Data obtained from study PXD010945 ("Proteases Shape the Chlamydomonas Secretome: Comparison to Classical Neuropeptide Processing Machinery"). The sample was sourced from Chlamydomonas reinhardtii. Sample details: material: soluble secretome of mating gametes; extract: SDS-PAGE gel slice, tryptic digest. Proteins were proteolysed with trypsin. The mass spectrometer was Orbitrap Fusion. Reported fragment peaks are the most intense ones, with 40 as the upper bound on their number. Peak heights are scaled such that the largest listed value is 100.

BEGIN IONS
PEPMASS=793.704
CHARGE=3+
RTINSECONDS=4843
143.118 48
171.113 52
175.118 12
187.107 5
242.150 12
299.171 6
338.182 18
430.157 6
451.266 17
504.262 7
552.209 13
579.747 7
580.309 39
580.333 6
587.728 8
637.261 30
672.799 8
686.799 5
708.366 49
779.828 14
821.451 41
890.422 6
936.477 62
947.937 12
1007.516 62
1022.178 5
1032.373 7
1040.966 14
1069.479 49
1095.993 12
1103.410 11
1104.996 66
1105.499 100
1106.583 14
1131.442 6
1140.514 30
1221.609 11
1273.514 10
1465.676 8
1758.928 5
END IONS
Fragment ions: 175.12 [y1 +R], 338.18 [y2 +Y], 451.27 [y3 +L], 580.31 [y4 +E], 708.37 [y5 +Q], 821.45 [y6 +L], 936.48 [y7 +D], 1007.52 [y8 +A], 504.26 [y8 2+], 1106.58 [y9 +V], 1221.61 [y10 +D], 1465.68 [y12 +DE], 890.42 [y15 2+ +ADK], 947.94 [y16 2+ +D], 1040.97 [y18 2+ +GE], 1069.48 [y19 2+ +G], 1105.00 [y20 2+ +A], 1140.51 [y21 2+ +A], 171.11 [b2 +VA], 242.15 [b3 +A], 299.17 [b4 +G], 579.75 [b12 2+], 1273.51 [b13 +D], 637.26 [b13 2+], 686.80 [b14 2+ +V], 779.83 [b16 2+ +AD], 1095.99 [y20-H2O 2+], 143.12 [a2], 1105.50 [y20 2+ isotope]
Best match: VAAGGEDADKDEDVADLQELYR, confident, 99%
PTMs: none | Bonds covered: 17 of 21 | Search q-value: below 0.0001 | Protein: arginine--tRNA ligase (CHLRE_03g143887v5, A0A2K3DV46) | Protein positions: 196-217